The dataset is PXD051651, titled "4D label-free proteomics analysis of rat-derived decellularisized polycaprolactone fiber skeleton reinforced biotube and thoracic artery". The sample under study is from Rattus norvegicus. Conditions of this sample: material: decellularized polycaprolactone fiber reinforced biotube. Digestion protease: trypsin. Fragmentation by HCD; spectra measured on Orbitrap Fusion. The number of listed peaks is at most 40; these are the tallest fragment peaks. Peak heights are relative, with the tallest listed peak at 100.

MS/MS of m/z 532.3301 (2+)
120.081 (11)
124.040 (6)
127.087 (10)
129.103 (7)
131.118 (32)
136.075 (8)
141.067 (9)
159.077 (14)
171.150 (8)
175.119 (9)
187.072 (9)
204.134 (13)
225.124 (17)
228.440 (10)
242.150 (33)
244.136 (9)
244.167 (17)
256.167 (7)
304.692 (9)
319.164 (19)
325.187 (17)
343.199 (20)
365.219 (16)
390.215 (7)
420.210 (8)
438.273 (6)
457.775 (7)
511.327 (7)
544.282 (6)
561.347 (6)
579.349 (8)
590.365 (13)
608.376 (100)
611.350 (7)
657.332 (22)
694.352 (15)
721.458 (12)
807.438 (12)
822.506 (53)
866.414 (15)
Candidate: LQTLPPGLPK (99%)
Formula: C50H86N12O13 | Monoisotopic mass: 1062.6437 Da | Precursor mass error: +1.8 ppm | Share of listed intensity explained: 52% | Cleavages seen: 5 of 9 | Observed mass: 1062.646 Da | Order taken from the database: L1-Q2, P6-L8, P9-K10
Marked peaks:
120.081 (11) <?>
124.040 (6) <?>
127.087 (10) <?>
129.103 (7) <y(1)-H2O>
131.118 (32) <?>
136.075 (8) <?>
141.067 (9) <?>
159.077 (14) <?>
171.150 (8) <?>
175.119 (9) <?>
187.072 (9) <?>
204.134 (13) <?>
225.124 (17) <b(2)-NH3>
228.440 (10) <?>
242.150 (33) <b(2)>
244.136 (9) <?>
244.167 (17) <y(2)>
256.167 (7) <y(5)(2+)>
304.692 (9) <y(6)(2+)>
319.164 (19) <?>
325.187 (17) <b(3)-H2O>
343.199 (20) <b(3)>
365.219 (16) <LPPG internal>
390.215 (7) <?>
420.210 (8) <?>
438.273 (6) <b(4)-H2O>
457.775 (7) <?>
511.327 (7) <y(5)>
544.282 (6) <?>
561.347 (6) <?>
579.349 (8) <?>
590.365 (13) <?>
608.376 (100) <y(6)>
611.350 (7) <?>
657.332 (22) <?>
694.352 (15) <?>
721.458 (12) <y(7)>
807.438 (12) <?>
822.506 (53) <y(8)>
866.414 (15) <?>